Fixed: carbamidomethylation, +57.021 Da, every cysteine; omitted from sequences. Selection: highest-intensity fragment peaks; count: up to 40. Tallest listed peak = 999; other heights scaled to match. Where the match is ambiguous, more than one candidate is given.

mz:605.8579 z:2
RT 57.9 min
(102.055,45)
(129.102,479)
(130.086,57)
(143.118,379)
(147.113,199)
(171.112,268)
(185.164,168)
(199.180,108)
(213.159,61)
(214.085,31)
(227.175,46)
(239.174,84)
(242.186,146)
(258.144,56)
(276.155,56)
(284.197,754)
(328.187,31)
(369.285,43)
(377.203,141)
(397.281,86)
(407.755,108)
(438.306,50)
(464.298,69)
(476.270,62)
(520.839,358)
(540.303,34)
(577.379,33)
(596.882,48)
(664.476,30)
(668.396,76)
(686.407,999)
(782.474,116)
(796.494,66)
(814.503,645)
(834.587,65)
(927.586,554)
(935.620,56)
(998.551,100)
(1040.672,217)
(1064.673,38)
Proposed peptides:
* VIDTPPVTAVAK (highly likely, 90%)
Calculated monoisotopic mass: 1209.6969 Da
Precursor error: +3.6 ppm
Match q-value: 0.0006
Neutral mass: 1209.701 Da
Annotation:
129.102: y_1-H2O
130.086: y_1-NH3
147.113: y_1
185.164: a_2
213.159: b_2
328.187: b_3
668.396: y_7-NH3
782.474: y_8
998.551: y_10
Probable co-eluting peptide: GIIIKPLVTEK (2+, m/z 605.89): b_2 171.112, y_2 276.155, b_3 284.197, y_3 377.203, b_4 397.281, y_4 476.270, y_6 686.407, y_7 814.503, y_8 927.586, y_9 1040.672, b_10 1064.673

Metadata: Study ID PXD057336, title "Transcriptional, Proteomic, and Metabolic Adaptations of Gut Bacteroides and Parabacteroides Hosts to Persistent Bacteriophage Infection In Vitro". Proteins were subjected to digestion with trypsin. Fragmentation was carried out by HCD, with Orbitrap Exploris 480 as the instrument.